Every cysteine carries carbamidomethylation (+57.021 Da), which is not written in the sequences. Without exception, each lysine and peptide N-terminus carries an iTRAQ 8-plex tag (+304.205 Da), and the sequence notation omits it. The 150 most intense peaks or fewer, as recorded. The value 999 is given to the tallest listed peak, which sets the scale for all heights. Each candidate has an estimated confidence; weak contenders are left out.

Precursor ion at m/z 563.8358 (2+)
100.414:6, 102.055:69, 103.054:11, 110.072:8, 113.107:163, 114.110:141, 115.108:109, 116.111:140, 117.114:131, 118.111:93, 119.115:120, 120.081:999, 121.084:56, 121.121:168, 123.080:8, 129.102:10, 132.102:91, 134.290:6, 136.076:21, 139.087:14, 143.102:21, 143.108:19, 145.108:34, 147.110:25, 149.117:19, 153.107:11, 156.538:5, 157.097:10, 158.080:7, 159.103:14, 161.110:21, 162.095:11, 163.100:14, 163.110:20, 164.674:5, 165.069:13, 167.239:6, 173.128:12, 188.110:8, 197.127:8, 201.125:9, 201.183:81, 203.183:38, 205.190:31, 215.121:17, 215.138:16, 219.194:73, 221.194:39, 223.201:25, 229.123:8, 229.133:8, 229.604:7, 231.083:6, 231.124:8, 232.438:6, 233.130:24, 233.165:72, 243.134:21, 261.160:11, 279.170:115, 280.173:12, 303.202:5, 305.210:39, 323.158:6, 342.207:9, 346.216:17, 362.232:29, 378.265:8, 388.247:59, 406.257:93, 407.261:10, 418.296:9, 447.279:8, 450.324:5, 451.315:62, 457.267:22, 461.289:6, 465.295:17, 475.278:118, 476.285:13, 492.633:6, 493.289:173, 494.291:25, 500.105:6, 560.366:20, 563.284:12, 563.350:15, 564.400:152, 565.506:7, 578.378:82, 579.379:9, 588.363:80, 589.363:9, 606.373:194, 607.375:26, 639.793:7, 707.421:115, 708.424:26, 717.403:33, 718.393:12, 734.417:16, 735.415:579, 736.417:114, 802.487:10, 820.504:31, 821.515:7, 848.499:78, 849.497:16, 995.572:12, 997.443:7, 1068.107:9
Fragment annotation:
  132.10 y1
  279.17 y2
  406.26 b1
  493.29 b2
  606.37 b3
  735.42 b4
  848.50 b5
  995.57 b6
  261.16 y2-18
  475.28 b2-18
  588.36 b3-18
  717.40 b4-18
  378.27 a1
  465.30 a2
  578.38 a3
  707.42 a4
  820.50 a5
  215.14 internal-LE-28
  243.13 internal-LE
  102.06 immonium E
  305.21 intact tag
  113.11 reporter ion
  114.11 reporter ion
  115.11 reporter ion
  116.11 reporter ion
  117.11 reporter ion
  118.11 reporter ion
  119.12 reporter ion
  121.12 reporter ion
  280.17 y2 isotope
  407.26 b1 isotope
  476.29 b2-18 isotope
  494.29 b2 isotope
  579.38 a3 isotope
  589.36 b3-18 isotope
  607.38 b3 isotope
  708.42 a4 isotope
  736.42 b4 isotope
  849.50 b5 isotope
Possible sequences:
1. TSLELFI - 0.99
Elemental formula: C46[13C]7H87N10[15N]O15
Intensity explained: 58%
Bond coverage: 6 of 6
Precursor neutral mass: 1125.657 Da

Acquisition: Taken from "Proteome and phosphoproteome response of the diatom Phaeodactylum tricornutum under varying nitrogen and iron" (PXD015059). The sample originates from Phaeodactylum tricornutum. Recorded for this sample: material: cells. Protein cleavage by trypsin. MS/MS acquired on LTQ Orbitrap Velos.